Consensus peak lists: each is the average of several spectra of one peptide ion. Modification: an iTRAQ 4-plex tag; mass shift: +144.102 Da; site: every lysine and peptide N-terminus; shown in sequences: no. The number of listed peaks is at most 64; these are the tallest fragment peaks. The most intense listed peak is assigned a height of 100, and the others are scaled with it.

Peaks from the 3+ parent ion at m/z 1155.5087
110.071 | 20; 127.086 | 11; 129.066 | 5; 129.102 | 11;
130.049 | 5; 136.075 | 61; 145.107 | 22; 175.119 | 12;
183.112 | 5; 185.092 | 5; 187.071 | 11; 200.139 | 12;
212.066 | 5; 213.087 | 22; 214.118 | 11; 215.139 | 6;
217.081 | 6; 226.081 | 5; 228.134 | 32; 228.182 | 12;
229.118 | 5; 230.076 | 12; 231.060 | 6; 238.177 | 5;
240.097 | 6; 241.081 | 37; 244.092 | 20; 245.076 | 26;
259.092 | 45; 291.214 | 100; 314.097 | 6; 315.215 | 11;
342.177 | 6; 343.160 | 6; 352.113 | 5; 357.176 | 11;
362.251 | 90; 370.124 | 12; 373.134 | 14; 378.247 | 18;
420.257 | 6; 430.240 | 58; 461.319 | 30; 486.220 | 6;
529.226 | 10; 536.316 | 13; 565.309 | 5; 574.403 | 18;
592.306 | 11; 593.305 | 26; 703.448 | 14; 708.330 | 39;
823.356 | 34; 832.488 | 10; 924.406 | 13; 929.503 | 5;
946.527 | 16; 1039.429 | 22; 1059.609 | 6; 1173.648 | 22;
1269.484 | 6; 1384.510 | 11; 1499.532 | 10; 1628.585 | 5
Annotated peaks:
mz,ion
291.214,y1
362.251,y2
461.319,y3
574.403,y4
703.448,y5
832.488,y6
946.527,y7
1059.609,y8
1173.648,y9
315.215,b2
430.240,b3
593.305,b4
708.330,b5
823.356,b6
924.406,b7
1039.429,b8
1269.484,b10
1384.510,b11
1499.532,b12
1628.585,b13
929.503,y7-NH3
565.309,a4
200.139,int IN-CO
217.081,int DT
226.081,int NE-H2O
228.134,int IN
229.118,int LD
231.060,int DD
241.081,int EE-H2O
244.092,int NE
245.076,int DE
259.092,int EE
342.177,int NLN
357.176,int LNE
373.134,int NEE
486.220,int LNEE
136.075,Y immonium
145.107,cleaved tag
Shortlist:
- GLDYDDTDDDDDEEEEYINLNEELVAK (99%)
Mods: only the fixed ones
Monoisotopic mass: 3463.5042 Da

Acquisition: The sample was sourced from Plasmodium falciparum. Fragmentation was done with HCD.